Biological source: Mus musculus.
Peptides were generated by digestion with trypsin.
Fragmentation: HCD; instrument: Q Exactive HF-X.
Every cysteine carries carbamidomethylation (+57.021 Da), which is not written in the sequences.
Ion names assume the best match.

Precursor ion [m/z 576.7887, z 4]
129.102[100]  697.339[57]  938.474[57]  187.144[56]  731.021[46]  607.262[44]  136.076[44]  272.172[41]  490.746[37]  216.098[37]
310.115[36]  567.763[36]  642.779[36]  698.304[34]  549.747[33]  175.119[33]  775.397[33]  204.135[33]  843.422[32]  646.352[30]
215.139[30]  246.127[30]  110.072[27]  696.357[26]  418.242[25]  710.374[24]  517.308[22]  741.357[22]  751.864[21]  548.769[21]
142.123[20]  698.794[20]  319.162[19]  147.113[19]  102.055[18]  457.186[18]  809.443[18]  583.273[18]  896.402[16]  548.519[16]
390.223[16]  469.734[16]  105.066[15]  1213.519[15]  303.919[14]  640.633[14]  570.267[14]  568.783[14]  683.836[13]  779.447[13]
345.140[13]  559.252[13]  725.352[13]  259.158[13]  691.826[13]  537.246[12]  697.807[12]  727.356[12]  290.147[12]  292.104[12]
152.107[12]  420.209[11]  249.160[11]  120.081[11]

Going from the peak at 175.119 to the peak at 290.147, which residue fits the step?
A gap of 115.028 fits aspartate (D), residue mass 115.027.

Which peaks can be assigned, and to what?
175.12 -> y1 +R, 290.15 -> y2 +D, 418.24 -> y3 +K, 517.31 -> y4 +V, 259.16 -> y4^2+, 646.35 -> y5 +E, 775.40 -> y6 +E, 469.73 -> y7^2+ +Y, 549.75 -> y8^2+ +C, 1213.52 -> y9 +N(deam), 607.26 -> y9^2+, 642.78 -> y10^2+ +A, 896.40 -> y14^2+, 640.63 -> y15^3+ +K, 697.34 -> y17^3+ +GI, 731.02 -> y18^3+ +T, 548.52 -> y18^4+, 215.14 -> b2 +LT, 779.45 -> b7, 390.22 -> b7^2+, 683.84 -> b12^2+, 697.81 -> y11-H2O^2+, 698.30 -> y11-NH3^2+, 187.14 -> a2, 102.06 -> E immonium, 110.07 -> H immonium, 136.08 -> Y immonium, 548.77 -> y18^4+ iso1

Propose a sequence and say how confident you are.
LTGIKHELQAN(deam)CYEEVKDR
Assignment confidence: very strong, 99%